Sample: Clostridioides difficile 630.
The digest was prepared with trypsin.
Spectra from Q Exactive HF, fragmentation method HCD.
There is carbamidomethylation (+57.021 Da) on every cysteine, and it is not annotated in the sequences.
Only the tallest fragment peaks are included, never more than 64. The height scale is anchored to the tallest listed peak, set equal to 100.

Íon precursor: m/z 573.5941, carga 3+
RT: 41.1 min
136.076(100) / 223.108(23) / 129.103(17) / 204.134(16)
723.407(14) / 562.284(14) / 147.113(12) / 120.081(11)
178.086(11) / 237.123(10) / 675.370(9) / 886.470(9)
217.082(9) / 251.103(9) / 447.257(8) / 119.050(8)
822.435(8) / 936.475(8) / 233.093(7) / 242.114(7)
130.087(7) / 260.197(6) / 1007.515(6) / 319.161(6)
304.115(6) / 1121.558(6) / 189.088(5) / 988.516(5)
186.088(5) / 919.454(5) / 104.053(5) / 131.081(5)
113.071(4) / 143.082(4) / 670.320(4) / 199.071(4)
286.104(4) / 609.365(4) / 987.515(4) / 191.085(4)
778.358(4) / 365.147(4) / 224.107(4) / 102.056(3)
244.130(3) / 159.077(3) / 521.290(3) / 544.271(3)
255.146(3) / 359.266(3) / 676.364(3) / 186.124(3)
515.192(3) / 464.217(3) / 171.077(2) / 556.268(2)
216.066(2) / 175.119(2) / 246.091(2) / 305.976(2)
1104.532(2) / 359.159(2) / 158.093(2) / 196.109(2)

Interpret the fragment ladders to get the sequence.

The precursor at m/z 573.5941 with charge 3+ has a neutral mass of 1717.760 Da.

y ions: C-terminus first, starting mass water plus a proton (19.018):
y1 147.113: +128.095 = K
y2 204.134: +57.021 = G
y3 319.161: +115.027 = D
y4 447.257: +128.096 = K
y5 562.284: +115.027 = D
y6 675.370: +113.086 = L/I
y7 822.435: +147.065 = F
y8 936.475: +114.040 = N
y9 1007.515: +71.040 = A
y10 1121.558: +114.043 = N
Between the last y ion and the whole peptide (MH+): 597.21 = an unassigned stretch

That gives [597.21]NANFLDKDGK; these steps do not settle the rest. I and L are not distinguished.

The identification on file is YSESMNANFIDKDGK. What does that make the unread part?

YSESM weighs 597.210, for the gap of 597.21.
Whole peptide: calculated 1717.762 Da, measured 1717.760.

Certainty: almost certain, 99%
Peak assignments:
- y1, 147.11
- y2, 204.13
- y3, 319.16
- y4, 447.26
- y5, 562.28
- y6, 675.37
- y7, 822.44
- y8, 936.48
- y9, 1007.52
- y10, 1121.56
- y12^2, 670.32
- y14^2, 778.36
- b2, 251.10
- y1-18, 129.10
- y1-17, 130.09
- y2-18, 186.12
- y5-18, 544.27
- y8-17, 919.45
- y10-17, 1104.53
- b2-18, 233.09
- a2, 223.11
- int NA-28, 158.09
- int NA, 186.09
- int SE-28, 189.09
- int SE-18, 199.07
- int SE, 217.08
- int DK, 244.13
- int MN, 246.09
- int SES-18, 286.10
- int SES, 304.12
- int DKD, 359.16
- Imm-E, 102.06
- Imm-M, 104.05
- Imm-F, 120.08
- Imm-Y, 136.08